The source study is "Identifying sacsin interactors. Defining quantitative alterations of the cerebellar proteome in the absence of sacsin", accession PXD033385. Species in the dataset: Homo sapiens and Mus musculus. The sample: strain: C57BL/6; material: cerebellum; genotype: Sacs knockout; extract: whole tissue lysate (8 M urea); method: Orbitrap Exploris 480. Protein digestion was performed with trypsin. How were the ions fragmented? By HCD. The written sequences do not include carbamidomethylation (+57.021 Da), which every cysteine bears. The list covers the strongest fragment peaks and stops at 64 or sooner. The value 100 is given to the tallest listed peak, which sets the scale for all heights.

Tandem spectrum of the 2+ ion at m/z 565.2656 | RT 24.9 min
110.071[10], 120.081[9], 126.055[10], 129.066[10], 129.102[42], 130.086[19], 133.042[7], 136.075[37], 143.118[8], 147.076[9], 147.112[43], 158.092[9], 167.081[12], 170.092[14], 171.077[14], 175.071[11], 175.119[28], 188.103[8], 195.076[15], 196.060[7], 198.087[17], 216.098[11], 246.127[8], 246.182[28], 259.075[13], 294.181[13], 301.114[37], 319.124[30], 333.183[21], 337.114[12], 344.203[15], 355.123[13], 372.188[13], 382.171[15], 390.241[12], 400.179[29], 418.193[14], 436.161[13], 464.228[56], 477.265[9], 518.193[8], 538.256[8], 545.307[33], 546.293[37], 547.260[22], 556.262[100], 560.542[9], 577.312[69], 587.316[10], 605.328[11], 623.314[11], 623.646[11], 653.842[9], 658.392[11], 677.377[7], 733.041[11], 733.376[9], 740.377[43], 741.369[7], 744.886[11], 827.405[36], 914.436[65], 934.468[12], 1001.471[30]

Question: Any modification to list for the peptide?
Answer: No.

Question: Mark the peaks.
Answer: y1 = 175.119, y3 = 333.183, y4 = 464.228, y5 = 577.312, y6 = 740.377, y7 = 827.405, y8 = 914.436, y9 = 1001.471, b2 = 216.098, y1-NH3 = 158.092, b2-H2O = 198.087, a2 = 188.103, parent-H2O 2+ = 556.262, SS-CO internal = 147.076, SS internal = 175.071, Imm-Y = 136.075

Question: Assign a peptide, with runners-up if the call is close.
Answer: QSSSYLMSAR
Reliability: 99%